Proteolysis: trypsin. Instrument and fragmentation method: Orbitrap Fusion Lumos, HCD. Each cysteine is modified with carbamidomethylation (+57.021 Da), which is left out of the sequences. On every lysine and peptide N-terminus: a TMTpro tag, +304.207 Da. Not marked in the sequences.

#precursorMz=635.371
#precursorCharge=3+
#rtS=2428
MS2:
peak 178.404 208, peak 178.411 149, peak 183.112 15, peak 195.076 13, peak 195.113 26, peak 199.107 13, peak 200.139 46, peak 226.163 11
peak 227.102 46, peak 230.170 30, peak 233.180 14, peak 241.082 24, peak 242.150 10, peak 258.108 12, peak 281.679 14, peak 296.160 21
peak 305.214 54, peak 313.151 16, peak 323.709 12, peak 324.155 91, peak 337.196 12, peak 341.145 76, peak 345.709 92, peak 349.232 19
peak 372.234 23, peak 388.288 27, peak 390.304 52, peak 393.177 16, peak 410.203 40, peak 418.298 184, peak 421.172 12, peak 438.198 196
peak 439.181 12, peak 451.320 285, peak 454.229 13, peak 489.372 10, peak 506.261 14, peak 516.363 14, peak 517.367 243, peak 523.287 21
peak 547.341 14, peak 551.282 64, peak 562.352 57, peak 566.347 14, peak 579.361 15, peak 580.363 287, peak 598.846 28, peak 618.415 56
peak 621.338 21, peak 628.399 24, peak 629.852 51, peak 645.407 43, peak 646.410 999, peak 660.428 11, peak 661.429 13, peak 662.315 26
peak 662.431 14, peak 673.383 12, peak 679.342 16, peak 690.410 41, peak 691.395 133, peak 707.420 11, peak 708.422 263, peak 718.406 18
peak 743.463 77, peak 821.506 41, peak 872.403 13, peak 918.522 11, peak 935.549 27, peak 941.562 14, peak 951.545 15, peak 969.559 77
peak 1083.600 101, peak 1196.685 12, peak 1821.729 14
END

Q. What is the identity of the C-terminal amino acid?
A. Lysine (K).

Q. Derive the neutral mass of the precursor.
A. 1903.091 Da, from (m/z − 1.00728) × 3.

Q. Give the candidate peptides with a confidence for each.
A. {"IVEPPENIQEK": "confident, 99%"}

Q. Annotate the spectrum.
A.
mz,ion
195.113,PP internal
199.107,EP-CO internal
226.163,y1++
227.102,EP internal
242.150,IQ internal
258.108,QE internal
281.679,y2-H2O++
305.214,tag ion
324.155,EPP internal
341.145,PEN internal
345.709,y3-H2O++
390.304,a1
418.298,b1
438.198,PPEN internal
451.320,y1
454.229,PENI internal
489.372,a2
517.367,b2
551.282,PPENI internal
562.352,y2-H2O
580.363,y2
618.415,a3
621.338,y8-NH3++
628.399,b3-H2O
629.852,y8++
646.410,b3
679.342,PPENIQ internal
690.410,y3-H2O
691.395,y3-NH3
708.422,y3
743.463,b4
821.506,y4
918.522,y5-NH3
935.549,y5
941.562,a6
951.545,b6-H2O
969.559,b6
1083.600,b7
1196.685,b8

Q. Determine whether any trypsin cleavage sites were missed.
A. No missed sites.

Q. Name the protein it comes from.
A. CCR4-NOT transcription complex subunit 1 (CNOT1, A5YKK6), residues 1088 to 1098.

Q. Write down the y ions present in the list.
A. y1, y2, y3, y4, y5 and y8.

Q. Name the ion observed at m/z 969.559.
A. m/z 969.559 corresponds to b6, i.e. the first 6 residues (IVEPPE), charge 1+.